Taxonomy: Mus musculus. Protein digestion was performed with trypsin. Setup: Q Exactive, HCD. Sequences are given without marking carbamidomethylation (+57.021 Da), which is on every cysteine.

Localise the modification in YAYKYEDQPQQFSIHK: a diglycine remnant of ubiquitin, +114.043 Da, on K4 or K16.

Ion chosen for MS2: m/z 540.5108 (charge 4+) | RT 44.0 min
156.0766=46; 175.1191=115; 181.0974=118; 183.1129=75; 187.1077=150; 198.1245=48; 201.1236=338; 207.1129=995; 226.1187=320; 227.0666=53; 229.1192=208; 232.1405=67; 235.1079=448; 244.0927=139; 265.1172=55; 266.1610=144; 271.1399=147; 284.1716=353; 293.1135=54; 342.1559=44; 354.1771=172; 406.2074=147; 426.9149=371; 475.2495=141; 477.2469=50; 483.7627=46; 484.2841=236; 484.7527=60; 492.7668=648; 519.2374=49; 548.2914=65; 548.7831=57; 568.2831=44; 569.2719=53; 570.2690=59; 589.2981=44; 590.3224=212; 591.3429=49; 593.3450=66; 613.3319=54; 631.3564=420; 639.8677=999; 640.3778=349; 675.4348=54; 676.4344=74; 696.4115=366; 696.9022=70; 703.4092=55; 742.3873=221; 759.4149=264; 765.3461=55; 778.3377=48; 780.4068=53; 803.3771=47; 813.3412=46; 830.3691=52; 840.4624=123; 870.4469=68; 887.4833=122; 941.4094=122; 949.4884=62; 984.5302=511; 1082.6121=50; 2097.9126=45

The assignment to K4 agrees with y8^2 at 492.7668, y5 at 631.3564 and y8 at 984.5302, while the assignment to K16 does not. The modification is on K4: YAYK[+114.0429]YEDQPQQFSIHK.

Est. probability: 99%
Marked peaks:
183.1129 → int. SI-H2O
198.1245 → int. QP-CO
201.1236 → int. SI
207.1129 → a2
226.1187 → int. QP
235.1079 → b2
244.0927 → int. DQ
265.1172 → int. YE-CO
266.1610 → y2-H2O
284.1716 → y2
293.1135 → int. YE
354.1771 → int. QPQ
406.2074 → int. YK[+114.0429]
477.2469 → int. AYK[+114.0429]
483.7627 → y8-H2O^2
484.2841 → y4
492.7668 → y8^2
569.2719 → int. YK[+114.0429]Y
631.3564 → y5
742.3873 → y6-NH3
759.4149 → y6
803.3771 → b5
870.4469 → y7-NH3
984.5302 → y8